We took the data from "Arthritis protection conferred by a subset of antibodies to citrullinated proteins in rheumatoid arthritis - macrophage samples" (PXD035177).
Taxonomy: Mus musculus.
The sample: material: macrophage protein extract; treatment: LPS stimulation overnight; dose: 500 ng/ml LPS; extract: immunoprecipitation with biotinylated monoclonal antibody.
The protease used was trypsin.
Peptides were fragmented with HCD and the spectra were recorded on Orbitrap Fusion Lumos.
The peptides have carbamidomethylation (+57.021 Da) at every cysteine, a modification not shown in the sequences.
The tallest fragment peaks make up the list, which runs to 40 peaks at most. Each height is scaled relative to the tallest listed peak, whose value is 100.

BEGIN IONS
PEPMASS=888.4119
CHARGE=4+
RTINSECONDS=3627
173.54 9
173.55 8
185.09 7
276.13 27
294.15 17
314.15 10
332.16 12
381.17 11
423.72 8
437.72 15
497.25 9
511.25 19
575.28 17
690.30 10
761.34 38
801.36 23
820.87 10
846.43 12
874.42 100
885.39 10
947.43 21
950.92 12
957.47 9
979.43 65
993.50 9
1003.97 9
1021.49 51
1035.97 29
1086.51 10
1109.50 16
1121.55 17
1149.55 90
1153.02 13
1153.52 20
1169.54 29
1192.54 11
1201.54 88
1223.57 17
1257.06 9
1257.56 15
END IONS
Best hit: FRCPEALFQPSFLGMESCGIHETTFNSIM(ox)K
ID confidence: secure, 99%
Monoisotopic mass: 3549.6189 Da | Error: -0.1 ppm | Backbone bonds with an ion: 16 of 29 | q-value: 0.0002 | Residues whose order the peaks leave open: F1-E5, S17-I20, T23-I28, M29-K30
Marked peaks: 185.09: int(PS) | 276.13: int(FQ) | 294.15: y2 | 314.15: int(PSF-H2O) | 332.16: int(PSF) | 381.17: b6^2 | 437.72: b7^2 | 511.25: b8^2 | 575.28: b9^2 | 690.30: b5 | 761.34: b6 | 801.36: y21^3 | 820.87: y14^2 | 846.43: a7 | 874.42: b7 | 885.39: y15^2 | 947.43: b16-NH3^2 | 950.92: y16^2 | 957.47: y8 | 979.43: y17^2 | 993.50: a8 | 1003.97: y18-CH4SO^2 | 1021.49: b8 | 1035.97: y18^2 | 1086.51: y9 | 1109.50: y19^2 | 1121.55: a9 | 1149.55: b9 | 1153.02: y20^2 | 1153.52: y20^2 iso1 | 1169.54: y21-CH4SO^2 | 1192.54: y21-H2O^2 | 1201.54: y21^2 | 1223.57: y10 | 1257.06: y22-NH3^2 | 1257.56: y22-NH3^2 iso1